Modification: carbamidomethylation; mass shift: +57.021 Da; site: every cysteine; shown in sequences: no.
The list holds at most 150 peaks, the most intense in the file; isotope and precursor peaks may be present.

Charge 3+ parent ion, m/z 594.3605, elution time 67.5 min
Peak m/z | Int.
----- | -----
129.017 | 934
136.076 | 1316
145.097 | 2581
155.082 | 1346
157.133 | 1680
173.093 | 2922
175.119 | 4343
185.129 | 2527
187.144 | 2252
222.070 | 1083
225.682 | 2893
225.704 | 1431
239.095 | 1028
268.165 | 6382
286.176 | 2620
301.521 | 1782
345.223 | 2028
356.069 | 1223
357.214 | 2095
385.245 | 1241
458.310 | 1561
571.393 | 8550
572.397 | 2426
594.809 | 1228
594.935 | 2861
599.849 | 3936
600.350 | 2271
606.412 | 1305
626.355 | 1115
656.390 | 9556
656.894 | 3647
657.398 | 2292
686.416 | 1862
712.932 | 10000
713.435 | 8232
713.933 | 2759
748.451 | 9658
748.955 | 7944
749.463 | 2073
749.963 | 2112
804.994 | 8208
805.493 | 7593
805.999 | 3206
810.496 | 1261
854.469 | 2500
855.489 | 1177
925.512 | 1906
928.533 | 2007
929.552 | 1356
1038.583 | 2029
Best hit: ATLALLNRLEDLIGLR - very high, 99%
Modified residues: none; Explained intensity: 79%; Cleavages seen: 10 of 15; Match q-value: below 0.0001; Taxon: Streptomyces peucetius; Neutral mass: 1780.060 Da
Annotation: 175.119 = y1 | 345.223 = y3 | 458.310 = y4 | 571.393 = y5 | 686.416 = y6 | 599.849 = y10^2+ | 656.390 = y11^2+ | 712.932 = y12^2+ | 748.451 = y13^2+ | 804.994 = y14^2+ | 173.093 = b2 | 286.176 = b3 | 357.214 = b4 | 155.082 = b2-H2O | 268.165 = b3-H2O | 145.097 = a2 | 157.133 = LA-CO internal | 185.129 = LA internal | 572.397 = y5 isotope | 600.350 = y10^2+ isotope | 656.894 = y11^2+ isotope | 657.398 = y11^2+ 2nd isotope | 713.435 = y12^2+ isotope | 713.933 = y12^2+ 2nd isotope | 748.955 = y13^2+ isotope | 749.463 = y13^2+ 2nd isotope | 749.963 = y13^2+ 3rd isotope | 805.493 = y14^2+ isotope | 805.999 = y14^2+ 2nd isotope

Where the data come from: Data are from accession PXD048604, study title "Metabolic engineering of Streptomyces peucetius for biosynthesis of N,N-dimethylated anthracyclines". This sample is of Streptomyces peucetius subsp. caesius origin. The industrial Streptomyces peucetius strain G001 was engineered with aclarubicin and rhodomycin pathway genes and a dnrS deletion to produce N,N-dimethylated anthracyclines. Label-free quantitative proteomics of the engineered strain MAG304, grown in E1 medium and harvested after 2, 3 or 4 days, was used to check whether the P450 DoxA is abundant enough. Digestion protease: trypsin. Peptides were fragmented with HCD and the spectra were recorded on Q Exactive HF.